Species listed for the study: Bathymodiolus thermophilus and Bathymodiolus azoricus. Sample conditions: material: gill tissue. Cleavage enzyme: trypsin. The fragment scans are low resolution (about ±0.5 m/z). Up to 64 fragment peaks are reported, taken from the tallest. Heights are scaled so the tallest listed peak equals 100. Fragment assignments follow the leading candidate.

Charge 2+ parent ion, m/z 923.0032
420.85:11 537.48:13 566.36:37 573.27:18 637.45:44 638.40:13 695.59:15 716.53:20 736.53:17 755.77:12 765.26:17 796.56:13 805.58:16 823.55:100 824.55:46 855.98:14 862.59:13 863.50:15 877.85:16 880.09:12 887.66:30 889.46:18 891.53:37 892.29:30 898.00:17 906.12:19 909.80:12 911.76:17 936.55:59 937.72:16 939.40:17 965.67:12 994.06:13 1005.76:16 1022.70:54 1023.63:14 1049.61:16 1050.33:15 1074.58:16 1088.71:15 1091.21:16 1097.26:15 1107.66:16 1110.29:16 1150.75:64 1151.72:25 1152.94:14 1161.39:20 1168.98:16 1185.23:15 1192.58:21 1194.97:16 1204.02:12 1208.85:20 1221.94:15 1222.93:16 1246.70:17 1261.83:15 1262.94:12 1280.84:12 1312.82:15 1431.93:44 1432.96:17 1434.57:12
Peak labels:
566.36 → y4
637.45 → y5
736.53 → y6
823.55 → y7
936.55 → y8
1049.61 → y9
1150.75 → y10
1431.93 → y13
716.53 → y13++
695.59 → b7
796.56 → b8
1022.70 → b10
1208.85 → b12
891.53 → b9-H2O
1005.76 → b10-NH3
1261.83 → b13-H2O
638.40 → y5 M+1
824.55 → y7 M+1
937.72 → y8 M+1
1023.63 → b10 M+1
1151.72 → y10 M+1
1262.94 → b13-H2O M+1
1432.96 → y13 M+1
Peptide matches:
1. DIANPLATILSVAMM(+15.99)LR | 0.55
2. DIANPLATILSVAM(+15.99)MLR | 0.25
3. DLANPLATILSVAM(+15.99)MLR | 0.15